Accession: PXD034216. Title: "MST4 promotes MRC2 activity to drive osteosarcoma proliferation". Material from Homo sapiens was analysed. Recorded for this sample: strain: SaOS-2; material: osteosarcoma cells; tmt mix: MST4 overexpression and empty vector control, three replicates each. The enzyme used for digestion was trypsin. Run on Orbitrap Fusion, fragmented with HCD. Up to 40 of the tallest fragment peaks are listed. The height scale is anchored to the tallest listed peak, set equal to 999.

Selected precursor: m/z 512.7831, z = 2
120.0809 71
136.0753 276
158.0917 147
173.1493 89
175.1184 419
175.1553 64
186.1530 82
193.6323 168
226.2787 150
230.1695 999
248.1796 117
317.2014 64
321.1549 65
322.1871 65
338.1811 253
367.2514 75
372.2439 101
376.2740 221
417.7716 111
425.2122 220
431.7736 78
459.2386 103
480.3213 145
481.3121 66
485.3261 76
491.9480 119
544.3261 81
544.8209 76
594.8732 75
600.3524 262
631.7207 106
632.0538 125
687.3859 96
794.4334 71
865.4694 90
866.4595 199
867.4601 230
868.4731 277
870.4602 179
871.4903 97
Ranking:
1) (+229.16)-AAIDSYR (prob. 0.99)
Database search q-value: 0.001; Taxon: Homo sapiens; Observed mass: 1023.552 Da; Residues the ladder does not order: A1-A2
Fragment assignments: 175.1184 (y1), 338.1811 (y2), 425.2122 (y3), 372.2439 (b2), 485.3261 (b3), 600.3524 (b4), 687.3859 (b5), 158.0917 (y1-NH3), 321.1549 (y2-NH3), 136.0753 (Imm-Y), 230.1695 (cleaved tag)